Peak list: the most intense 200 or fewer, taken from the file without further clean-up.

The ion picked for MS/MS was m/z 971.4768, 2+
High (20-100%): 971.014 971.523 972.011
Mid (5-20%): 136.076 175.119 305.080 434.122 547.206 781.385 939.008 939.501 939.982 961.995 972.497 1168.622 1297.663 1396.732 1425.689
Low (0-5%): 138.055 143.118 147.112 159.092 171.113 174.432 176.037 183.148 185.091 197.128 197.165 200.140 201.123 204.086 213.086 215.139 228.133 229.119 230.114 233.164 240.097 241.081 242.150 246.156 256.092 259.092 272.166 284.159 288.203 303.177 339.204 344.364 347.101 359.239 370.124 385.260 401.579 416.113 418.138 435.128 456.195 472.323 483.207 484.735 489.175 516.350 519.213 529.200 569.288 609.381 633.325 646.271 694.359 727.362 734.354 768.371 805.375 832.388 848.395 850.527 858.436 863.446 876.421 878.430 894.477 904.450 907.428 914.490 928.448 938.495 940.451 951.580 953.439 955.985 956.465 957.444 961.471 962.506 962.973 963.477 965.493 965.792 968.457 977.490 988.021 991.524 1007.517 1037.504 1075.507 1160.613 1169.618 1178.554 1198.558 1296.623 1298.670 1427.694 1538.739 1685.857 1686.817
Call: (carb)-MEEIVEGC(cam)TGALHILAR - 0.99
Modified residues: carbamylation on the N-terminus and carbamidomethylation on C8
Theoretical neutral mass: 1940.9448 Da
Mass error: -3.0 ppm
Backbone bonds with an ion: 10 of 16
Ion assignments:
175.12: y1
246.16: y2
359.24: y3
472.32: y4
609.38: y5
850.53: y8
951.58: y9
1168.62: y11
1297.66: y12
1396.73: y13
962.97: precursor-NH3²⁺
230.11: internal TGA
242.15: internal GAL
347.10: internal EGC(cam)
963.48: precursor-NH3²⁺ 13C
1169.62: y11 13C
1298.67: y12 13C

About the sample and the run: Species of origin: Homo sapiens. Recorded for this sample: material: colon mucosal biopsy (sigmoid colon); clinical group: healthy; treatment: formalin-fixed paraffin-embedded; time: 30 min at room temperature before stabilization; method: label-free nanoLC-MS/MS, Q Exactive Plus, positive HCD. Cleaved with trypsin. Spectra were acquired by HCD fragmentation.